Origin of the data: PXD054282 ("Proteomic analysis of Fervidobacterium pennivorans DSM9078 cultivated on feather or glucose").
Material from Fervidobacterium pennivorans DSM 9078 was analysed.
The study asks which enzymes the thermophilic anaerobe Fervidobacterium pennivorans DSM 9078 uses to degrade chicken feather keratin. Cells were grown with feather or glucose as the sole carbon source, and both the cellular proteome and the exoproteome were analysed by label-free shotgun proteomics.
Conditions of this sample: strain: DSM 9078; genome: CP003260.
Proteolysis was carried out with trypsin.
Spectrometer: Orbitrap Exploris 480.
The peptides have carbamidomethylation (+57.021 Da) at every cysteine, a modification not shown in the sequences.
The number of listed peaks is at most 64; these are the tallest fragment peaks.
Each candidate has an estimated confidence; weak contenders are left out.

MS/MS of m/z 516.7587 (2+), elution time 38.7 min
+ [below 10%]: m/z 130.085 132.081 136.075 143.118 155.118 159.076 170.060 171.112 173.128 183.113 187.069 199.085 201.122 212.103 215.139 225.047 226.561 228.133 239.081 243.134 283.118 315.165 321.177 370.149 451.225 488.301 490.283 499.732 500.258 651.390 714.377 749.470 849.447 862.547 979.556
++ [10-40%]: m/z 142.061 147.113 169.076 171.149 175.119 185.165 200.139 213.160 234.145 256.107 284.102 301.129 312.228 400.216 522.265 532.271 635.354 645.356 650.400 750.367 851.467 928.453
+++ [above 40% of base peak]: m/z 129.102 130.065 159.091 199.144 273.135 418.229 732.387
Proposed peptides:
1. NWSINPSSK (high, 99%)
Formula: C45H69N13O15
Precursor error: -0.7 ppm
Explained intensity: 56%
Bonds covered: 7 of 8
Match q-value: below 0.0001
Protein: ABC-type dipeptide transport system, periplasmic component (Ferpe_0761, H9UBI5)
Position in protein: 343-351
Taxon: Fervidobacterium pennivorans
Cleavage: one end was not made by the enzyme
What each peak is:
* 129.102 = y1-H2O
* 130.085 = y1-NH3
* 147.113 = y1
* 159.091 = imm(W)
* 173.128 = internal SI-CO
* 183.113 = internal SI-H2O
* 200.139 = internal IN-CO
* 201.122 = internal SI
* 212.103 = internal NP
* 228.133 = internal IN
* 234.145 = y2
* 273.135 = a2
* 283.118 = b2-H2O
* 284.102 = b2-NH3
* 301.129 = b2
* 315.165 = internal SIN
* 321.177 = y3
* 370.149 = b3-H2O
* 400.216 = y4-H2O
* 418.229 = y4
* 451.225 = y8-NH3++
* 532.271 = y5
* 645.356 = y6
* 714.377 = y7-H2O
* 732.387 = y7